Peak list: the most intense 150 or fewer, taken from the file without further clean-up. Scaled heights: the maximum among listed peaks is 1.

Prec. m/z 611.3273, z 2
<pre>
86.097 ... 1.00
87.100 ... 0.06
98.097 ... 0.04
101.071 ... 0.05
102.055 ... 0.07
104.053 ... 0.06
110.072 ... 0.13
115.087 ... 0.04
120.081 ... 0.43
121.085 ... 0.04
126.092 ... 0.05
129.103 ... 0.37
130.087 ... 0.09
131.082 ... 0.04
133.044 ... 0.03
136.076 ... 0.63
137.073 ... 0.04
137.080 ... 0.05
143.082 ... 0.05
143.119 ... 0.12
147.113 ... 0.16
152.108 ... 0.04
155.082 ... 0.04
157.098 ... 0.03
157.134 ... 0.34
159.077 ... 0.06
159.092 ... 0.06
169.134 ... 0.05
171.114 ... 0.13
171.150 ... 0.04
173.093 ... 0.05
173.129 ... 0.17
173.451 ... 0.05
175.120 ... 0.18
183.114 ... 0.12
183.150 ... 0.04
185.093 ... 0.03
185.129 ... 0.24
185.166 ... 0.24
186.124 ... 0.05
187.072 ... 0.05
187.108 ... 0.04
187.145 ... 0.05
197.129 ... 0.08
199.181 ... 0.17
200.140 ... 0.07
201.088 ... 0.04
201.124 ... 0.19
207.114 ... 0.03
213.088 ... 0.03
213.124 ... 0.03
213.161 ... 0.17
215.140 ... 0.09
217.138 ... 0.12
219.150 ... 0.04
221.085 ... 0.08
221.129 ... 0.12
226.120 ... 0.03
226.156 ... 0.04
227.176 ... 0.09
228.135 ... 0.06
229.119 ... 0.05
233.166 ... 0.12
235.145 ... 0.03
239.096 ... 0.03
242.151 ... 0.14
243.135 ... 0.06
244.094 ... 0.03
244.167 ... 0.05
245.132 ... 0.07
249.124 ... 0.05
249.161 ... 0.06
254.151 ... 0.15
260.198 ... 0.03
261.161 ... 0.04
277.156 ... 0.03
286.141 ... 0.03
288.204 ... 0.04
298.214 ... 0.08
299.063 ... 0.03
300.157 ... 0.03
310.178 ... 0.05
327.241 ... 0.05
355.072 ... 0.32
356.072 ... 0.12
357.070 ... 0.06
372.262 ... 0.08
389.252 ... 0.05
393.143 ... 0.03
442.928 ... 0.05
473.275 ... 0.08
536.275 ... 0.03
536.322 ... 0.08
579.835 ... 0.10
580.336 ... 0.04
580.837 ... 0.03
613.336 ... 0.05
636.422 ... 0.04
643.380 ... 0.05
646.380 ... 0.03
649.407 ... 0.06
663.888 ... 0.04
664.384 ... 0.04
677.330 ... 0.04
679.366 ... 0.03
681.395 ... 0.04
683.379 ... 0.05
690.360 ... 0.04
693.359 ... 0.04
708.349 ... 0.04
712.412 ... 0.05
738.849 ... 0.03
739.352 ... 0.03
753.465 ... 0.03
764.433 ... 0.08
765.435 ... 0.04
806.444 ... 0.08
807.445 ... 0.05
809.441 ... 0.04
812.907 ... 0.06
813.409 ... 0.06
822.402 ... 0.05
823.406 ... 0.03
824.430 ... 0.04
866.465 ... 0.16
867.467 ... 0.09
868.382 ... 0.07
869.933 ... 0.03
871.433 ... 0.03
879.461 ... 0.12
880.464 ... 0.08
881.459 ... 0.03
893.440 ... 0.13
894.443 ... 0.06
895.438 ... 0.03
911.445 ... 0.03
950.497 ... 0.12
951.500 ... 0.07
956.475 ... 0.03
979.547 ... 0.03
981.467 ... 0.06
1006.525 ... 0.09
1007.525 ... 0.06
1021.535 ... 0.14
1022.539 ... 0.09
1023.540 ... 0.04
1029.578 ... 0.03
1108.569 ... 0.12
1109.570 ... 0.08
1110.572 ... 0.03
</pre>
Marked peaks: 175.12: y1 +R, 288.20: y2 +L, 389.25: y3 +T, 536.32: y4 +F, 649.41: y5 +L, 764.43: y6 +D, 879.46: y7 +D, 950.50: y8 +A, 1021.54: y9 +A, 1108.57: y10 +S, 201.12: b2 +IS, 183.11: b2-H2O, 254.15: b3-H2O, 173.13: a2, 244.17: a3, 86.10: L/I immonium, 120.08: F immonium, 87.10: L/I immonium 13C, 121.09: F immonium 13C, 765.44: y6 13C, 880.46: y7 13C, 951.50: y8 13C, 1022.54: y9 13C, 1023.54: y9 13C2, 1109.57: y10 13C, 1110.57: y10 13C2
Top candidate: ISAADDLFTLR
Certainty: 0.99
Lower-ranked matches: n/a
Modified residues: none
Precursor error: -0.0 ppm
Matched intensity: 29%
Cleavages seen: 10 of 10
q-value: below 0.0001
Neutral mass: 1220.640 Da

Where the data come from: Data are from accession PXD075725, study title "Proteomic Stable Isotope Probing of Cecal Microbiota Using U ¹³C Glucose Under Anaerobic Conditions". Sample details: organism: mouse cecal microbiota; treatment: 100% U-13C glucose labelling; medium: deoxygenated M9 medium with 0.3 g/L sodium thioglycolate; setting: anaerobic incubation. Peptides were produced with trypsin as the protease. Spectra were recorded on Orbitrap Fusion Lumos using HCD fragmentation.